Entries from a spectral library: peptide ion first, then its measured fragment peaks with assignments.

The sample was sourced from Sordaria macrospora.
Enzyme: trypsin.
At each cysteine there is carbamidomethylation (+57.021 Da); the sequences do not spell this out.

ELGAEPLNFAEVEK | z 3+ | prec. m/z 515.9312
1046.552 : 152 y9
949.490 : 93
932.461 : 91
836.414 : 999 y7
819.388 : 351 y7-NH3
722.373 : 752 y6
710.367 : 83 b7
664.346 : 66
600.347 : 63
597.290 : 179 b6
579.277 : 53 b6-H2O
575.304 : 797 y5
561.266 : 101
504.267 : 455 y4
500.235 : 443 b5
486.255 : 164 y4-H2O
482.225 : 292 b5-H2O
472.245 : 106
468.245 : 79
464.213 : 37
462.197 : 174 int(NFAE)
454.229 : 83 int(EPLN)
445.171 : 65
429.200 : 40 int(AEVE)
387.151 : 68
375.223 : 427 y3
371.192 : 118 b4
355.161 : 204 int(GAEP)
353.182 : 360 b4-H2O
348.155 : 113 int(FAE)
340.187 : 45 int(EPL)
333.155 : 108 int(NFA)
325.187 : 657 int(PLN)
316.129 : 38
300.156 : 164 b3
298.139 : 56 int(AEP)
282.145 : 227 b3-H2O
276.155 : 279 y2
262.118 : 160 int(NF)
258.145 : 244 y2-H2O
258.109 : 256 int(GAE)
254.151 : 145
243.134 : 96 b2
242.150 : 47 int(LGA)
240.134 : 77
234.124 : 151 int(NF-CO)
229.118 : 76 int(EV)
227.103 : 293 int(EP)
225.123 : 321 b2-H2O
219.113 : 71 int(FA)
215.139 : 415 a2
211.144 : 148 int(PL)
209.092 : 82 int(EP-H2O)
201.123 : 77 int(EV-CO)
201.087 : 208 int(AE)
197.128 : 520
183.149 : 353 int(PL-CO)
171.113 : 72 int(LG)
147.113 : 275 y1
136.076 : 89
130.086 : 97 y1-NH3
129.102 : 157 y1-H2O
129.066 : 256 int(GA)
120.077 : 776
Chance of being right: 0.99

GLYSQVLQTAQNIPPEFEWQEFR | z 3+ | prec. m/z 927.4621
1417.749 : 16
1416.726 : 11 b13
1364.631 : 999 y10
1347.593 : 14 y10-NH3
1303.639 : 26 b12
1267.575 : 207 y9
1170.522 : 26 y8
1043.451 : 19
1041.473 : 56 y7
894.404 : 16 y6
889.467 : 16 b8
769.412 : 19
765.368 : 38 y5
761.419 : 22 b7
683.318 : 57
656.336 : 17
648.338 : 21 b6
639.312 : 26
631.310 : 10 b6-NH3
579.287 : 11 y4
528.275 : 12
415.192 : 12 int(TAQN)
334.175 : 11 b3
324.156 : 11 int(PPE)
322.186 : 28 y2
243.108 : 13 int(QN)
227.103 : 13 int(PE)
Chance of being right: 0.99

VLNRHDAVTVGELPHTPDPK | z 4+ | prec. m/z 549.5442
1192.602 : 21
1162.632 : 45 b11
1105.597 : 27
1090.535 : 30
1087.597 : 28 b10-H2O
1047.508 : 133
1029.491 : 19
1006.531 : 34
988.527 : 442 b9-H2O
961.495 : 44
946.463 : 120
928.455 : 17
905.493 : 233 b8
891.452 : 56
890.450 : 24
878.483 : 18
877.493 : 158
874.470 : 40
847.393 : 265
835.433 : 42
829.380 : 117
806.431 : 635 b7
792.395 : 37
791.405 : 66 y7
778.430 : 83 a7
776.380 : 45
761.394 : 78
742.363 : 17
735.389 : 368 b6
734.379 : 40
697.393 : 18
661.329 : 51
646.332 : 43
635.315 : 115
594.271 : 27
557.293 : 29 y5
540.780 : 27
534.266 : 28
530.236 : 170
523.234 : 77 int(NRHD)
503.775 : 59 b9 2+
485.307 : 35
483.305 : 23 b4
456.242 : 26 y4
451.190 : 35 int(HTPD)
433.181 : 22
336.165 : 74 int(PHT)
324.154 : 26
286.138 : 17 int(DAV)
244.165 : 999 y2
239.114 : 26 int(HT)
235.119 : 198 int(PH)
226.155 : 178 y2-H2O
226.119 : 17
225.097 : 36
223.107 : 39
213.159 : 28 b2
209.129 : 25
207.124 : 27 int(PH-CO)
201.122 : 48 int(VT)
187.071 : 27 int(DA)
185.164 : 117 a2
175.118 : 23
173.128 : 116 int(VT-CO)
Chance of being right: 0.99

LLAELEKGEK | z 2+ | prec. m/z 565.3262
1016.561 : 94 y9
903.478 : 999 y8
885.461 : 44 y8-H2O
832.439 : 239 y7
814.426 : 23 y7-H2O
775.382 : 14
774.416 : 14
773.401 : 12
757.367 : 59
729.383 : 14
703.400 : 217 y6
685.378 : 11
645.364 : 12
644.372 : 18
628.325 : 15
610.315 : 12
590.314 : 109 y5
572.304 : 20 y5-H2O
557.294 : 11
556.307 : 12
508.784 : 108 y9 2+
461.270 : 142 y4
452.243 : 111 y8 2+
443.267 : 12
443.207 : 25
427.251 : 38 b4
410.241 : 10
371.227 : 12 int(LEK)
365.199 : 12
345.224 : 10
333.177 : 93 y3
314.170 : 63 int(LAE)
298.213 : 69 b3
258.145 : 16 y2-H2O
243.133 : 17 int(EL)
240.133 : 44
229.118 : 11
227.175 : 428 b2
201.087 : 73 int(AE)
199.180 : 899 a2
185.128 : 49 int(LA)
173.092 : 39 int(AE-CO)
157.133 : 39 int(LA-CO)
147.113 : 57 y1
130.086 : 28 y1-NH3
129.102 : 107 y1-H2O
126.482 : 12
86.097 : 729 imm L/I
84.081 : 43 imm K-NH3
Chance of being right: 0.99

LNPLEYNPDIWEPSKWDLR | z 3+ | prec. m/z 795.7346
2141.031 : 36 y17-NH3
1870.817 : 52
1661.698 : 21
1655.805 : 106 y13
1655.783 : 21
1541.782 : 439 y12
1532.675 : 40
1444.707 : 48 y11
1369.621 : 25
1329.694 : 197 y10
1258.573 : 25
1257.555 : 22
1255.573 : 56
1254.588 : 71
1216.605 : 410 y9
1128.529 : 21
1080.033 : 130
1031.527 : 206
1030.539 : 194 y8
1012.510 : 55 y8-H2O
974.969 : 175
974.462 : 47 y15 2+
965.957 : 20 y15-NH3 2+
942.458 : 77
910.446 : 152
909.932 : 23 y14 2+
901.489 : 999 y7
884.461 : 20 y7-NH3
829.372 : 134
828.908 : 18
804.434 : 37 y6
771.891 : 110
720.356 : 47
641.289 : 58 int(PDIWE)
617.293 : 126 int(PLEYN)
614.290 : 49 int(PSKWD)
600.266 : 94
589.307 : 102 y4
503.251 : 69 int(PLEY)
475.256 : 35
454.231 : 34 int(NPLE)
440.215 : 28 int(NPDI)
421.244 : 20 b4-NH3
403.229 : 38 y3
389.147 : 32
340.186 : 293 int(PLE)
326.170 : 76 int(PDI)
325.186 : 46 b3
316.128 : 18 int(WE)
313.186 : 33 int(PSK)
308.160 : 37 b3-NH3
288.203 : 718 y2
278.112 : 50 int(YN)
243.134 : 28 int(LE)
228.134 : 260 b2
213.087 : 65 int(PD)
212.104 : 37 int(NP)
211.144 : 232 int(PL)
211.108 : 148 b2-NH3
200.140 : 41 a2
194.081 : 22
183.149 : 376 int(PL-CO)
183.113 : 175
175.116 : 67 y1
Chance of being right: 0.99